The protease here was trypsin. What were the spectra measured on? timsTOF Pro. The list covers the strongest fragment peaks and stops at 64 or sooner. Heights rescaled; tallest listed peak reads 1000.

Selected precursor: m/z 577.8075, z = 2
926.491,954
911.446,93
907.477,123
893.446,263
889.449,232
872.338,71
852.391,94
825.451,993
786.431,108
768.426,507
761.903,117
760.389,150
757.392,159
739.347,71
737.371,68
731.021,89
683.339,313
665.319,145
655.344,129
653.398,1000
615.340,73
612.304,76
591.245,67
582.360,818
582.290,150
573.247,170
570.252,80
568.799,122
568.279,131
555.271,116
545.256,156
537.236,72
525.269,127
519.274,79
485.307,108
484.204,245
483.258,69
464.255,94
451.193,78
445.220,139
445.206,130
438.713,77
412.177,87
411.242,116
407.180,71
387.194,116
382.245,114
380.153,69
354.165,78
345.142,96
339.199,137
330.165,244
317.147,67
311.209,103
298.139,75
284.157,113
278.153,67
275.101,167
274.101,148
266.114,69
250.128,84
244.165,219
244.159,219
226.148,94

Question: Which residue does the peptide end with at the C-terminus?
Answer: Lysine (K).

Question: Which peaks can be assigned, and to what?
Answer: {"y2 +PK": 244.165, "y5 +AGI": 485.307, "y6 +P": 582.360, "y7 +A": 653.398, "y8 +D": 768.426, "y9 +G": 825.451, "y10 +T": 926.491, "b3 +DLT": 330.165, "b6 +GDA": 573.247, "b10": 911.446, "b5-H2O": 484.204, "a6": 545.256, "precursor-H2O++": 568.799, "internal TGD": 274.101, "internal TGDA": 345.142}

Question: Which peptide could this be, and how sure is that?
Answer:
- DLTGDAPAGIPK - secure